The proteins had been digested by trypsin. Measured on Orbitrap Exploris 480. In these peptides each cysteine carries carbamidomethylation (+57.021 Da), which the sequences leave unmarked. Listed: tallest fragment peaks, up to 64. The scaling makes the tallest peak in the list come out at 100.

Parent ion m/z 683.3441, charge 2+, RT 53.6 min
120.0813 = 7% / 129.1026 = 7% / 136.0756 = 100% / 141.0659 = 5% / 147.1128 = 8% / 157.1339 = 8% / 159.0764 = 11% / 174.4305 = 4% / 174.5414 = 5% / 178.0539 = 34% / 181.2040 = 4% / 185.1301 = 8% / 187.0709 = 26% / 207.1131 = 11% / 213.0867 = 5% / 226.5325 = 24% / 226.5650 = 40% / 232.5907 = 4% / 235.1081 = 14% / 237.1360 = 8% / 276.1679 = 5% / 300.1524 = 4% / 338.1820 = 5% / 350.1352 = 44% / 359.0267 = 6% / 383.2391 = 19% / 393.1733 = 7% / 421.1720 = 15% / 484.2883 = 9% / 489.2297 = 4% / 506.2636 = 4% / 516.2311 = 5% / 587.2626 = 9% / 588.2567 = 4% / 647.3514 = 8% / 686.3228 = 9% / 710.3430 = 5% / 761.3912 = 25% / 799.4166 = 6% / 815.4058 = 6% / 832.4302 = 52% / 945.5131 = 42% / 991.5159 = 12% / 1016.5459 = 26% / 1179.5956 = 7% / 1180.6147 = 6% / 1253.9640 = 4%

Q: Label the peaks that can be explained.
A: 129.1026 [y1-H2O], 136.0756 [Y immonium], 147.1128 [y1], 157.1339 [internal AL-CO], 159.0764 [a2], 185.1301 [internal AL], 187.0709 [b2], 207.1131 [internal YA-CO], 235.1081 [internal YA], 237.1360 [internal HV], 338.1820 [internal THV], 350.1352 [b3], 383.2391 [y3], 393.1733 [a4], 421.1720 [b4], 484.2883 [y4], 647.3514 [y5], 761.3912 [y6], 815.4058 [y7-NH3], 832.4302 [y7], 945.5131 [y8], 1016.5459 [y9]

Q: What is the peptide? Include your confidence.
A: GEYALANYTHVK
Assignment confidence: 99%